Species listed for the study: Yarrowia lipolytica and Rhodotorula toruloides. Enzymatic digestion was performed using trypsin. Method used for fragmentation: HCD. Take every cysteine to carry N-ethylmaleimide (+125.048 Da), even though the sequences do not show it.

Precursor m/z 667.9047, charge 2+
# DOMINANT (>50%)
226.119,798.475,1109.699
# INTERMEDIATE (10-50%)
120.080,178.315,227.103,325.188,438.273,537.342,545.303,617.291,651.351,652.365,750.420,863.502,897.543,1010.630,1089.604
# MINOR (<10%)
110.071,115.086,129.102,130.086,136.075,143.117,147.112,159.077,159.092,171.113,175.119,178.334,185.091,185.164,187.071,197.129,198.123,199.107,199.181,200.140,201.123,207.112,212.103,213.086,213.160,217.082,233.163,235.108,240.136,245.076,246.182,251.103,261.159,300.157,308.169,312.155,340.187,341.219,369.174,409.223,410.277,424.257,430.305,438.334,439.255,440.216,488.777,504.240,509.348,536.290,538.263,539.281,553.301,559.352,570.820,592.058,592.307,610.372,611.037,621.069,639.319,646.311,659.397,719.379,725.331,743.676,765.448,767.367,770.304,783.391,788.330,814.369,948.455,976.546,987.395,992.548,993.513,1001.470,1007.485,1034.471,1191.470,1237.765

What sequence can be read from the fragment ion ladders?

At charge 2+, a precursor m/z of 667.9047 gives a neutral mass of 1333.795 Da.

y ladder (C-terminus first), start = water + proton (19.018):
y1 147.112: +128.094 = K
y2 246.182: +99.070 = V
y4 430.305: +184.123 = tentatively A + L/I, order unknown
y5 559.352: +129.047 = E
y ion 798.475: +239.123 = residues left unassigned
y ion 897.543: +99.068 = V
y ion 1010.630: +113.087 = L/I
y ion 1109.699: +99.069 = V
y ion 1237.765: +128.066 = Q
Subtract the last y ion from the whole peptide (MH+): 97.04 = P

Here is the b series, read from the N-terminus and starting from a proton (1.007):
b2 226.119: +225.112 = tentatively P + Q, order unknown
b3 325.188: +99.069 = V
b4 438.273: +113.085 = L/I
b5 537.342: +99.069 = V
b ion 976.546: +439.204 = residues left unassigned
From the last b ion to the whole peptide (MH+ - H2O): 340.25 = residues left unassigned

Given the precursor mass, the b ion at 976.546 and the y ion at 430.305 break bonds that are 71.04 apart: A
Given the precursor mass, the b ion at 976.546 and the y ion at 246.182 break bonds that are 113.08 apart: L/I

What the steps support is PQVLV{239.123}EALVK; they leave the rest open. L = Leu or Ile.

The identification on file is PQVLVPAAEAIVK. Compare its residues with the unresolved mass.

239.123: PAA, 239.127 by calculation
Total: 1333.797 Da calculated, 1333.795 Da from the precursor.

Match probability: 0.99
What each peak is: 129.10: y1-H2O, 130.09: y1-NH3, 147.11: y1, 185.16: int VL-CO, 197.13: int VP, 198.12: a2, 213.16: int VL, 226.12: b2, 240.14: int PAA, 246.18: y2, 325.19: b3, 341.22: int QVL, 410.28: a4, 430.31: y4, 438.27: b4, 440.22: int PAAEA, 509.35: a5, 537.34: b5, 553.30: int PAAEAI, 559.35: y5, 610.37: y12-H2O++, 659.40: precursor-NH3++, 798.48: y8, 897.54: y9, 976.55: b10, 1010.63: y10, 1109.70: y11, 1237.77: y12